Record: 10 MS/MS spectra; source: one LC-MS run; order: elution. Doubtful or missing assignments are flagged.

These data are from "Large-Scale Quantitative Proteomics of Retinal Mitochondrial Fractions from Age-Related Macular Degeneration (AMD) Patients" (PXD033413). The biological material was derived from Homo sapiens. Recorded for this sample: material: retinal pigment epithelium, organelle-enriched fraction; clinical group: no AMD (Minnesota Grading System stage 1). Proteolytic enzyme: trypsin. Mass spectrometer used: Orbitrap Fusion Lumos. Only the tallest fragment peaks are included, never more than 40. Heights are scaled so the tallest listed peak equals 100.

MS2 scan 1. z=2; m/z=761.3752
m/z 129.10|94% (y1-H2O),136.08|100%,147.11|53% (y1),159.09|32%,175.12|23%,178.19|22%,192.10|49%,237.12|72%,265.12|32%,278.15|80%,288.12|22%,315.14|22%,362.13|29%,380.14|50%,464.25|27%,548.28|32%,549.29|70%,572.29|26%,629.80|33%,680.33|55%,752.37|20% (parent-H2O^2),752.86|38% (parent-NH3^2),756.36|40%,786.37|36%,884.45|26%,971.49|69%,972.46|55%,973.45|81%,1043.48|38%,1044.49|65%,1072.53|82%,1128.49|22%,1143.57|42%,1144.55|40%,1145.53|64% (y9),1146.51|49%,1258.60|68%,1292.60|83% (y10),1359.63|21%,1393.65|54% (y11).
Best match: KTFFRGLES[Phospho]QTK
Conf.: 0.55
Other candidates: KTFFRGLESQT[Phospho]K 0.10; KTFTAWC[Carbamidomethyl]NSHLR with an M+1 precursor 0.10

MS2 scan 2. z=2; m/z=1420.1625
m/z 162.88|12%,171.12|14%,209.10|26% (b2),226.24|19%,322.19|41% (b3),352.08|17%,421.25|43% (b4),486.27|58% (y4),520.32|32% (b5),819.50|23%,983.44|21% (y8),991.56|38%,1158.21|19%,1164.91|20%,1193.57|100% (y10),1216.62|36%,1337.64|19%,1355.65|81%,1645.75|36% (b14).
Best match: HAIVVC[Carbamidomethyl]QETDDTYIPLNHMDPNQK with an M+1 precursor
Conf.: 0.90

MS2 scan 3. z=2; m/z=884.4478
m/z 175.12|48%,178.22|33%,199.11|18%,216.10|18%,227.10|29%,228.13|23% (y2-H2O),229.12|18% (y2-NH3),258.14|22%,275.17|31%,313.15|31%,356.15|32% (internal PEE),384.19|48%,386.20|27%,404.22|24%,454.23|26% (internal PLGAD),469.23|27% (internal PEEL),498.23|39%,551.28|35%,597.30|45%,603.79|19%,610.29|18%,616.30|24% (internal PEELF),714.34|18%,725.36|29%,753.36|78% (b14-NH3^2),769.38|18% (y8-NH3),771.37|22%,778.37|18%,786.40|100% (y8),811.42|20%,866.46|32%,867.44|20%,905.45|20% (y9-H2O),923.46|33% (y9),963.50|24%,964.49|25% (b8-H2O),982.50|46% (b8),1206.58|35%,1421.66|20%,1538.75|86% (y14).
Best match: KTPEELFHPLGADSQV
Conf.: 0.60

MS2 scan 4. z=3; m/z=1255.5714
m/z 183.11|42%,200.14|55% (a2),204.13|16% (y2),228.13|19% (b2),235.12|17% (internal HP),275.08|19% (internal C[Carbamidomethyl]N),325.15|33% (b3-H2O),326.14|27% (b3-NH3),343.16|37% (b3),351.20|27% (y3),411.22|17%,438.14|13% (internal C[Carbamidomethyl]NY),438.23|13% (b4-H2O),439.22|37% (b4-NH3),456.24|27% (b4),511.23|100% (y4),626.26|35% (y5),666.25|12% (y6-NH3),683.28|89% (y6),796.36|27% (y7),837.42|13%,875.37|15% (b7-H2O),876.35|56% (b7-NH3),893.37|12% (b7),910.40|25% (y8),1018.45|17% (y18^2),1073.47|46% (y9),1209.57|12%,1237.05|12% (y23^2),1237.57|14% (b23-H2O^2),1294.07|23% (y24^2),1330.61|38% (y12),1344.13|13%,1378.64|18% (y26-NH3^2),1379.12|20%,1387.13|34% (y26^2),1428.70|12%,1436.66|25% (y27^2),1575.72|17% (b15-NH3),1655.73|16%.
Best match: QVDLC[Carbamidomethyl]NYVSVNGATAHPHIENDGTVYNIGN[Deamidated]C[Carbamidomethyl]FGK
Conf.: 0.98

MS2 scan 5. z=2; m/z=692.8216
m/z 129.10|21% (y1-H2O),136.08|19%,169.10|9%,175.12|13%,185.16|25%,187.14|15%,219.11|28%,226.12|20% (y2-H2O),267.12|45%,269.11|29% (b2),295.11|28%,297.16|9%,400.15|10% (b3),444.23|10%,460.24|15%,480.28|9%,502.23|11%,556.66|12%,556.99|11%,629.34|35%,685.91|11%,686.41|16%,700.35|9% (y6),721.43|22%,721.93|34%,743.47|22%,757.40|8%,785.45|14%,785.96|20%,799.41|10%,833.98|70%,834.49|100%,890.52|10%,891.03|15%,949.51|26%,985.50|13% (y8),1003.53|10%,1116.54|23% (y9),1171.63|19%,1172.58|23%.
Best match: MHMWVEDVLD[Dehydrated]K
Conf.: 0.30
Other candidates: MHMWVED[Dehydrated]VLDK 0.05
The site of the modification is ambiguous.

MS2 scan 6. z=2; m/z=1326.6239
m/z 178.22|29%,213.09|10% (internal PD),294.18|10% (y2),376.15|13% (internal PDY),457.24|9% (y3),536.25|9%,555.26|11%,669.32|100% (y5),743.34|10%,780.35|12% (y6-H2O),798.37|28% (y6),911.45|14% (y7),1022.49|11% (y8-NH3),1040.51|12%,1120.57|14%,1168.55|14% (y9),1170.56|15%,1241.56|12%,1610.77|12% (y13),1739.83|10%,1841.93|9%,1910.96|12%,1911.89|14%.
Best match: IEGGN[Deamidated]GNVATQQNSLEQLEPDYFK
Conf.: 0.30
Other candidates: IEGGNGNVATQ[Deamidated]QNSLEQLEPDYFK 0.30; IEGGNGNVATQQN[Deamidated]SLEQLEPDYFK 0.15; IEGGNGN[Deamidated]VATQQNSLEQLEPDYFK 0.05
The site of the modification is ambiguous.

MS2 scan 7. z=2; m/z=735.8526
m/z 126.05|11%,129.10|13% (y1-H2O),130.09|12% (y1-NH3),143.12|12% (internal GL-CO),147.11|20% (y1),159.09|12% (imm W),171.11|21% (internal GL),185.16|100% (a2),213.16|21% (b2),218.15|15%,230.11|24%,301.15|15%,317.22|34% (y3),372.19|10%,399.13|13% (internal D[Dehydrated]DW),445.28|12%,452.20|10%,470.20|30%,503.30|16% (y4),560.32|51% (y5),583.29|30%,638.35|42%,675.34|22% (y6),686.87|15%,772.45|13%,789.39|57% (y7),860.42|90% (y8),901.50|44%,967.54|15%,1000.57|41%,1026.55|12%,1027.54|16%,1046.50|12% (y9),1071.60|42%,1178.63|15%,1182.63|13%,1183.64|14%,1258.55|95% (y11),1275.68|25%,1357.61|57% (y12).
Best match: IVD[Dehydrated]DWANDGWGLK
Conf.: 0.45
Other candidates: IVDD[Dehydrated]WANDGWGLK 0.45
The site of the modification is ambiguous.

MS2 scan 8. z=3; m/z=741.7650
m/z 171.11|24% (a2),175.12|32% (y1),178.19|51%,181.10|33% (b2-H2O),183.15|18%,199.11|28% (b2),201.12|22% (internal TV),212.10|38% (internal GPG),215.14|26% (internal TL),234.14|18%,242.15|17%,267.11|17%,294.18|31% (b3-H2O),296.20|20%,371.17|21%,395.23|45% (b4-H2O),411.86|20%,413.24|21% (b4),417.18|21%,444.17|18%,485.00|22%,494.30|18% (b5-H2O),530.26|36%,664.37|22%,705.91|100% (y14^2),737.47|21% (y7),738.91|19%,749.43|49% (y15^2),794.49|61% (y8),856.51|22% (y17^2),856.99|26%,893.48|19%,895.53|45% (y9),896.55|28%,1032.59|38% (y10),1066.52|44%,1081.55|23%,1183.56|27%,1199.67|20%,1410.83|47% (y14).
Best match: PTLTVTISPPLAHTGPGPVLVR
Conf.: 0.90

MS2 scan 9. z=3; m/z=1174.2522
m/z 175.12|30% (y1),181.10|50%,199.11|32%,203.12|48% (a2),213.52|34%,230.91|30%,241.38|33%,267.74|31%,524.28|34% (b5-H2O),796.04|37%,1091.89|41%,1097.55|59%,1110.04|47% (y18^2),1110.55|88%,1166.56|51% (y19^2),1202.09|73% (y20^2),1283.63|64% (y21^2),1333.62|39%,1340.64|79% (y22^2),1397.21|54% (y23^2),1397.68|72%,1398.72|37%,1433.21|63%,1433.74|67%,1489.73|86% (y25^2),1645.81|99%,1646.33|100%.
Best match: MVPTINAINYALGNEMVC[Carbamidomethyl]RGIWQC[Carbamidomethyl]LSPQKR with an M+1 precursor
Conf.: 0.90

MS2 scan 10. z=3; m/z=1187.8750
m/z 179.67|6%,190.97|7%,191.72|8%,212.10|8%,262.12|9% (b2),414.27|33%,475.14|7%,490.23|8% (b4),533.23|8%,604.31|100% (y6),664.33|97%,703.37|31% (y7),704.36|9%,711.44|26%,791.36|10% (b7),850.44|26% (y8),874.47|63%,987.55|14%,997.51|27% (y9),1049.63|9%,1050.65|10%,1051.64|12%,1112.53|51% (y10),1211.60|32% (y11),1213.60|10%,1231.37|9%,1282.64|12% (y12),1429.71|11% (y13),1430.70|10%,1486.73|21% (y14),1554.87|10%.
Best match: FNLDVDSPAEYSGPEGSYFGFAVDFFVPSASSR
Conf.: 0.90